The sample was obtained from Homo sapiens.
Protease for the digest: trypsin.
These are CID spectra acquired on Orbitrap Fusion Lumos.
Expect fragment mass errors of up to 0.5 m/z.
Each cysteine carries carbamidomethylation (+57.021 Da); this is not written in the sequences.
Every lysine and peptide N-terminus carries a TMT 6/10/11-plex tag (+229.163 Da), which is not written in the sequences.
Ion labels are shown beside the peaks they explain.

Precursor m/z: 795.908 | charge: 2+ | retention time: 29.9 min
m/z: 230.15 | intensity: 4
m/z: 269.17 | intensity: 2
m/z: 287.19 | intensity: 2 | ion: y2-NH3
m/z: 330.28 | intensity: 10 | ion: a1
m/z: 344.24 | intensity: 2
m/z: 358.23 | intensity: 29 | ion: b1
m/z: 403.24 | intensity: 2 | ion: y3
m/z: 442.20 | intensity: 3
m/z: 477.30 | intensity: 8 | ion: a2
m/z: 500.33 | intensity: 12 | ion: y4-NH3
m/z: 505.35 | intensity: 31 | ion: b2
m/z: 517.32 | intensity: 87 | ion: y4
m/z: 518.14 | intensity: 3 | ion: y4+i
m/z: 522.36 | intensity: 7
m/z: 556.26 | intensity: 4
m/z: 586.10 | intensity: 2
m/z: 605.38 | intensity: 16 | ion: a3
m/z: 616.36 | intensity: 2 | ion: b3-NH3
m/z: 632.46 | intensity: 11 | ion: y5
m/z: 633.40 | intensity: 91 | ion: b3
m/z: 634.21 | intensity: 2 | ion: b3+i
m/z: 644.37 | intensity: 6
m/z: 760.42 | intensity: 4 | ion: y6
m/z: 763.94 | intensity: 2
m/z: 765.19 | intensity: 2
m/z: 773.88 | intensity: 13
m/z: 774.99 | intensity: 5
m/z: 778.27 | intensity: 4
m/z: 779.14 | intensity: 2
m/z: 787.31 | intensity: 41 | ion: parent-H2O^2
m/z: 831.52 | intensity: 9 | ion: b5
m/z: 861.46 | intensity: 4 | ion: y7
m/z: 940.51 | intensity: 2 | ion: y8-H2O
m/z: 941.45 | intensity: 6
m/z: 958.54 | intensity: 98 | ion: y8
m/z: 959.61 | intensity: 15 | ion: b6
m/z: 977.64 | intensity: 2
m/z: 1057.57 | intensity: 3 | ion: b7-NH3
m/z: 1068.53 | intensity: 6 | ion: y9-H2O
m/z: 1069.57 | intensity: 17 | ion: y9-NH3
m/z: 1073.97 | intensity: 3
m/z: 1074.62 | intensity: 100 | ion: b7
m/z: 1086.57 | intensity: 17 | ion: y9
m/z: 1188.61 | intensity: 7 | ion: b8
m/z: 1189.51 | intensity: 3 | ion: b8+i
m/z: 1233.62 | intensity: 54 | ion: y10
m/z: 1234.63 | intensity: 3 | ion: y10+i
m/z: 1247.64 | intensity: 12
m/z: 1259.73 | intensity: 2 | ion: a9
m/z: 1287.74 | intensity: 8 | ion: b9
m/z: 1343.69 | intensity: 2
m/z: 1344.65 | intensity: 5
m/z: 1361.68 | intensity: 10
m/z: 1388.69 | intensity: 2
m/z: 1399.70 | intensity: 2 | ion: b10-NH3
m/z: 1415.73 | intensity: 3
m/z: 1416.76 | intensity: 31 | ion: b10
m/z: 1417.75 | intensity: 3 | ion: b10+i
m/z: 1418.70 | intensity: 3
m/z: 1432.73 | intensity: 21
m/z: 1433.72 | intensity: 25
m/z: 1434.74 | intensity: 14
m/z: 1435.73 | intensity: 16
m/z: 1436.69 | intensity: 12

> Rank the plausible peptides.
QFQPTQDNVER
Conf.: confident, 99%

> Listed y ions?
y3, y4, y5, y6, y7, y8, y9 and y10.